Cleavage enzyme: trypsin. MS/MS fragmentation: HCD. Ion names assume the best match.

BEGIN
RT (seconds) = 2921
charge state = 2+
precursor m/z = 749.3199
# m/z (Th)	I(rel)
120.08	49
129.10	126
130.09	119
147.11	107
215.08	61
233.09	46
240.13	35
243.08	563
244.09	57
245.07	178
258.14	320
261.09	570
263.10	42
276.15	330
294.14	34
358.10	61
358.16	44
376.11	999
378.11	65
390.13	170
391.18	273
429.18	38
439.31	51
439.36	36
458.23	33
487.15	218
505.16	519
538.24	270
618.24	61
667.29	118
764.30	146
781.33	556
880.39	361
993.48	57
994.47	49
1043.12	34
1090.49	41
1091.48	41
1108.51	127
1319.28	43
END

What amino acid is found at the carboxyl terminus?
Lysine (K)

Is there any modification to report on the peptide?
Yes, list acetylation on the N-terminus.

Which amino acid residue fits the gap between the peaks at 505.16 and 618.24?
The observed gap, 113.08, agrees with the residue mass of leucine or isoleucine (L/I), 113.08.

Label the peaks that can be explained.
imm. F 120.08 | y_1-H2O 129.10 | y_1-NH3 130.09 | y_1 147.11 | a_2 233.09 | b_2-H2O 243.08 | NE internal 244.09 | ED internal 245.07 | y_2-H2O 258.14 | b_2 261.09 | FD internal 263.10 | y_2 276.15 | MED-H2O internal 358.10 | EDL internal 358.16 | MED internal 376.11 | b_3 390.13 | y_3 391.18 | b_4-H2O 487.15 | b_4 505.16 | y_4 538.24 | b_5 618.24 | y_5 667.29 | y_6-NH3 764.30 | y_6 781.33 | y_7 880.39 | y_8 993.48 | y_9-H2O 1090.49 | y_9-NH3 1091.48 | y_9 1108.51

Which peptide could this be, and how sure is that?
(+42.01)-SMEDLVNEFDEK 99%

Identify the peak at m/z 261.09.
At m/z 261.09: b_2, corresponding to the first 2 residues (SM), charge 1+.

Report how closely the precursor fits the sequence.
With a calculated m/z of 749.3243, the error comes to -5.9 ppm.

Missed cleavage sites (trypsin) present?
No.

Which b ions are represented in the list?
b2, b3, b4 and b5.